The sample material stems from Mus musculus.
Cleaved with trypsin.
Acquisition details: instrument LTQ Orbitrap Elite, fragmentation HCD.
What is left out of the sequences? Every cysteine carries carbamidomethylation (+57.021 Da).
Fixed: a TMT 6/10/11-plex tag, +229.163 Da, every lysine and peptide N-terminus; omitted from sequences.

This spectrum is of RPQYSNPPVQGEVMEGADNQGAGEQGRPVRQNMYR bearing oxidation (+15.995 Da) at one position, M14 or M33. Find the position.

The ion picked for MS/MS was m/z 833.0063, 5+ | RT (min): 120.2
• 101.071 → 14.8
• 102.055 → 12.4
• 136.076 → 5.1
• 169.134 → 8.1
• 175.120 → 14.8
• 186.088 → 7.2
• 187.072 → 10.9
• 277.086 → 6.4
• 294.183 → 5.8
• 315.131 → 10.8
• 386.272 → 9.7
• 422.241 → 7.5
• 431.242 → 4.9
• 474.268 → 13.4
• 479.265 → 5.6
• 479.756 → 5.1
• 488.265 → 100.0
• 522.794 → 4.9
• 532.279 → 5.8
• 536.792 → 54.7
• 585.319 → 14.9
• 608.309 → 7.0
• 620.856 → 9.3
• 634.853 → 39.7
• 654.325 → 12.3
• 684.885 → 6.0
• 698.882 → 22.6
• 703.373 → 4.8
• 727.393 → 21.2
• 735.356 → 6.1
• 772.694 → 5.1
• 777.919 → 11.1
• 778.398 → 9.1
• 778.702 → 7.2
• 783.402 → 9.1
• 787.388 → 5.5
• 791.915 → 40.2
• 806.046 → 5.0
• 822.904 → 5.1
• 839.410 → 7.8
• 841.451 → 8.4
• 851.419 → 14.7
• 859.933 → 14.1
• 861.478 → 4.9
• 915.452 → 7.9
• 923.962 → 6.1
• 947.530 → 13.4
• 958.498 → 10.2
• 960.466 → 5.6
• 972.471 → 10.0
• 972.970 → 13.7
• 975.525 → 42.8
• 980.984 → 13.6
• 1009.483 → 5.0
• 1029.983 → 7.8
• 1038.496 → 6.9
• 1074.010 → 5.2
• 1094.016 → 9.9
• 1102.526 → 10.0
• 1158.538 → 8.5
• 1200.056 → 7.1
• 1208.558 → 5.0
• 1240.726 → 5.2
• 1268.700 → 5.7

M14 bears the modification, and the peptide is RPQYSNPPVQGEVM[Oxidation]EGADNQGAGEQGRPVRQNMYR. The ion evidence from y17³⁺ at 654.325, y15²⁺ at 859.933 and y17²⁺ at 980.984 matches a modified M14 and not a modification on M33.

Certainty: firm, 99%
Explained peaks: 101.071 imm Q, 102.055 imm E, 136.076 imm Y, 175.120 y1, 186.088 internal QG, 187.072 internal GE, 277.086 internal M[Oxidation]E, 294.183 internal PPV, 315.131 internal QGE, 386.272 b1, 422.241 b5-H2O²⁺, 431.242 b5²⁺, 479.265 b6-H2O²⁺, 479.756 b6-NH3²⁺, 488.265 b6²⁺, 532.279 y8²⁺, 536.792 b7²⁺, 585.319 b8²⁺, 608.309 internal PPVQGE, 634.853 b9²⁺, 654.325 y17³⁺, 698.882 b10²⁺, 727.393 b11²⁺, 735.356 y20³⁺, 783.402 b12-NH3²⁺, 787.388 y13-NH3²⁺, 791.915 b12²⁺, 822.904 y14-NH3²⁺, 841.451 b13²⁺, 851.419 y15-NH3²⁺, 859.933 y15²⁺, 861.478 b5, 915.452 y16-NH3²⁺, 923.962 y16²⁺, 947.530 a6, 958.498 b6-NH3, 972.471 y17-NH3²⁺, 972.970 y17-NH3²⁺ M+1, 975.525 b6, 980.984 y17²⁺, 1029.983 y18-NH3²⁺, 1038.496 y18²⁺, 1074.010 y19²⁺, 1094.016 y20-NH3²⁺, 1102.526 y20²⁺, 1158.538 y21-NH3²⁺, 1268.700 b9